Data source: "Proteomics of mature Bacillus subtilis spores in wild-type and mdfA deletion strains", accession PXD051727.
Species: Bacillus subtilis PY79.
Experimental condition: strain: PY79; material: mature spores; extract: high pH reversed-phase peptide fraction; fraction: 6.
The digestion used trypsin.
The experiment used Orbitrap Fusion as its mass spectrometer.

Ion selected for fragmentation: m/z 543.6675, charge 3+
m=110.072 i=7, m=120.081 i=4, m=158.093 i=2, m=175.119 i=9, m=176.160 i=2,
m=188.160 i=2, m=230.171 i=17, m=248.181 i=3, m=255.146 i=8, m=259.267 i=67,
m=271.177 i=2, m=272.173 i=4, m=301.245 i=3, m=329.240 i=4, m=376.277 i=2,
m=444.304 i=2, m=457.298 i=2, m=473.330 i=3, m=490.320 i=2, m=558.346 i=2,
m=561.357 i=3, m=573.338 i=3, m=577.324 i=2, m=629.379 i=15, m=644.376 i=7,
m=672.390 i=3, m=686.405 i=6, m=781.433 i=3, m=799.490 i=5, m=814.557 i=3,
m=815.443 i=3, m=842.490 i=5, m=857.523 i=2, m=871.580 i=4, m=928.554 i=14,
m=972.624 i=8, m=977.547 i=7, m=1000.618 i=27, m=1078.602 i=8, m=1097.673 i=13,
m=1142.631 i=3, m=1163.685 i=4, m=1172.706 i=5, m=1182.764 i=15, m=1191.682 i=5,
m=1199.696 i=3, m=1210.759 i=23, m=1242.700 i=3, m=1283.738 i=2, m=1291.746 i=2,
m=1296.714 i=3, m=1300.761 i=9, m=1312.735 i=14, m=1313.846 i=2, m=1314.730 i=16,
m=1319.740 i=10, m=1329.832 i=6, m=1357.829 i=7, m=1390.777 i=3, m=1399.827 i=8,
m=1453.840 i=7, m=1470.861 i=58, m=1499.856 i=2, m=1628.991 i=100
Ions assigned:
175.119 → y1
272.173 → y2
629.379 → y5
815.443 → y7
1172.706 → y8
1300.761 → y9
329.240 → b1
457.298 → b2
814.557 → b3
871.580 → b4
1000.618 → b5
1097.673 → b6
1210.759 → b7
1357.829 → b8
158.093 → y1-NH3
255.146 → y2-NH3
1283.738 → y9-NH3
301.245 → a1
972.624 → a5
1182.764 → a7
1329.832 → a8
1628.991 → prec
672.390 → internal QK(+229.16)GE
120.081 → imm(F)
230.171 → cleaved tag
Rank 1: (+229.16)-VQK(+229.16)GEPLFPR
Match confidence: firm
Also possible: -
Modified residues: a TMT 6/10/11-plex tag on the N-terminus and a TMT 6/10/11-plex tag on K3
Formula: C70[13C]8H127N17[15N]2O18
Monoisotopic mass: 1627.9816 Da
Precursor error: -0.5 ppm
Matched intensity: 49%
Bonds covered: 9 of 9
Order not fixed by the main ion series: none